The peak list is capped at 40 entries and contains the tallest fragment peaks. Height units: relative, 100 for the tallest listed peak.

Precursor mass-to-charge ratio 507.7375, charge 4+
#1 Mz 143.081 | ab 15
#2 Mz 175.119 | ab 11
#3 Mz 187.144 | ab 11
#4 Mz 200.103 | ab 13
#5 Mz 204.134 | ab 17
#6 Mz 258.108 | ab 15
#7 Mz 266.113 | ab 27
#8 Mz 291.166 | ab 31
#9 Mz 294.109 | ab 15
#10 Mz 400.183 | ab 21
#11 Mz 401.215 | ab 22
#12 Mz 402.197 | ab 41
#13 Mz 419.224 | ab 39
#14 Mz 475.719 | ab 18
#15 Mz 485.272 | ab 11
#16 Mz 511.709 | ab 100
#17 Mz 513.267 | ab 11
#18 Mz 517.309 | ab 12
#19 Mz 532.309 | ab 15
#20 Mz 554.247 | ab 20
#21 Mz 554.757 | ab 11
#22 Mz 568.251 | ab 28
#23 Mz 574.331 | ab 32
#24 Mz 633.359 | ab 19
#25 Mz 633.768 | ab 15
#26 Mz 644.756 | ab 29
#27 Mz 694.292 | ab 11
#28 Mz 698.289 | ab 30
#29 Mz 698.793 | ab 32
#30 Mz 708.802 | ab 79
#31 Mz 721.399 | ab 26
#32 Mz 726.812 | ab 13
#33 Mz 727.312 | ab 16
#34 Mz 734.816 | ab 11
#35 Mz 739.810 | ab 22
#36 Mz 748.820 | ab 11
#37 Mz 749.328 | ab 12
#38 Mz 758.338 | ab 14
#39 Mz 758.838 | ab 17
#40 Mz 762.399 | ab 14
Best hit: AAGAEIVGAEDLMETIQSGK + a calcium ion in place of two protons (+37.947 Da) (site open)
Certainty: 90%
Protein match: Large ribosomal subunit protein uL1 (rplA, A1B012)
Species: Paracoccus denitrificans
Measured neutral mass: 2026.921 Da
Explained peaks:
143.081	b2
200.103	b3
204.134	y2
258.108	internal-GAE
291.166	y3
400.183	b5
401.215	y4-H2O
402.197	y4-NH3
419.224	y4
485.272	a6
513.267	b6
532.309	y5
633.359	y6
708.802	y13(2+)
749.328	y14-H2O(2+)
758.338	y14(2+)
758.838	y14(2+) iso1
762.399	y7

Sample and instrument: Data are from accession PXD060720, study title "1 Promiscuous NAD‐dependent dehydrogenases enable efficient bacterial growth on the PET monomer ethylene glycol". Sample from Paracoccus denitrificans SD1. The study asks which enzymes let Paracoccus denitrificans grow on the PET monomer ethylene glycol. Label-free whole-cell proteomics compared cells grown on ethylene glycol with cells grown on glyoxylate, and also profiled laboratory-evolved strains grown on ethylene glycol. Conditions of this sample: material: cells. Protein cleavage by trypsin. Run on Orbitrap Exploris 480, fragmented with HCD.